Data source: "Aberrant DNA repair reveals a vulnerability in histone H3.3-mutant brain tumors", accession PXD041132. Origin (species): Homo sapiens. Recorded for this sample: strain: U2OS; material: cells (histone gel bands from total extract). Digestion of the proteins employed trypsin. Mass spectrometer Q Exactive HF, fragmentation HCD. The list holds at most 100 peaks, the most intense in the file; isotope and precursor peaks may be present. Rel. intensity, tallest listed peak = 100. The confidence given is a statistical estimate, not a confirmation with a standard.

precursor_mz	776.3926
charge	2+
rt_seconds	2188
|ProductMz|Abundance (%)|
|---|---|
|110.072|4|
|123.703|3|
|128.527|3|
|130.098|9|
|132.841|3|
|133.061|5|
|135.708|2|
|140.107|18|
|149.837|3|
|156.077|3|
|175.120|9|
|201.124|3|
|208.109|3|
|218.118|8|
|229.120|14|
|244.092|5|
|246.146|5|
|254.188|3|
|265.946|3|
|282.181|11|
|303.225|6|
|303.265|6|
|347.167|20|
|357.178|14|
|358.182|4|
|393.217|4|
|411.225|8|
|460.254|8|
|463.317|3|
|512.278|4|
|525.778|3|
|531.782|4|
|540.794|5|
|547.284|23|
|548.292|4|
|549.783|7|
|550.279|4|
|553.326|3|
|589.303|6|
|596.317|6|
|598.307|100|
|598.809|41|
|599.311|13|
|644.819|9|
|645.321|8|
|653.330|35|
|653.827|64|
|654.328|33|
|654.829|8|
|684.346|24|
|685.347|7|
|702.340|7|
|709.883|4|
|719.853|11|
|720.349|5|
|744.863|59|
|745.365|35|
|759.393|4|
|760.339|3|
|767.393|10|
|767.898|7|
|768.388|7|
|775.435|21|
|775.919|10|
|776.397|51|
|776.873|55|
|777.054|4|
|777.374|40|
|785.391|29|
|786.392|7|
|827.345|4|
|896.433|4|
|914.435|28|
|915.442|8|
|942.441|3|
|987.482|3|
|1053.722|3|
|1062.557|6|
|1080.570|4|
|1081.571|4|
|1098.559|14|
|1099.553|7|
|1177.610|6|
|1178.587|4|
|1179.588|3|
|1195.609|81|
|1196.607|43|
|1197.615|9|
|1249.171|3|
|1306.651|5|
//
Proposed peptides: {"IDQPK(prop)ETHSIGRD": "90%"}
Modified residues: propionylation on K5 | Chemical formula: C65H106N20O24 | Monoisotopic mass: 1550.7689 Da | Error: +1.1 ppm | Explained intensity: 66% | Cleavages seen: 11 of 12 | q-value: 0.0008 | Protein match: Ester hydrolase C11orf54 (C11orf54, Q9H0W9) | Organism: Homo sapiens | Neutral mass: 1550.771 Da | Residues whose order the peaks leave open: G11-R12
Peak identities: 110.072 immonium H | 201.124 a2 | 229.120 b2 | 244.092 internal DQ | 254.188 internal PK(prop)-CO | 282.181 internal PK(prop) | 347.167 y3 | 357.178 b3 | 358.182 b3 13C | 393.217 internal PK(prop)E-H2O | 411.225 internal PK(prop)E | 460.254 y4 | 547.284 y5 | 548.292 y5 13C | 549.783 y9++ | 550.279 y9++ 13C | 589.303 y10-H2O++ | 598.307 y10++ | 598.809 y10++ 13C | 599.311 y10++ 13C2 | 653.330 y11-H2O++ | 653.827 y11-NH3++ | 654.328 y11-NH3++ 13C | 654.829 y11-NH3++ 13C2 | 684.346 y6 | 685.347 y6 13C | 709.883 b12++ | 719.853 y12++ | 720.349 y12++ 13C | 767.393 b6 | 776.397 p++ | 785.391 y7 | 786.392 y7 13C | 896.433 y8-H2O | 914.435 y8 | 915.442 y8 13C | 987.482 b8-H2O | 1098.559 y9 | 1099.553 y9 13C | 1177.610 y10-H2O | 1178.587 y10-NH3 | 1179.588 y10-NH3 13C | 1195.609 y10 | 1196.607 y10 13C | 1197.615 y10 13C2 | 1306.651 y11-NH3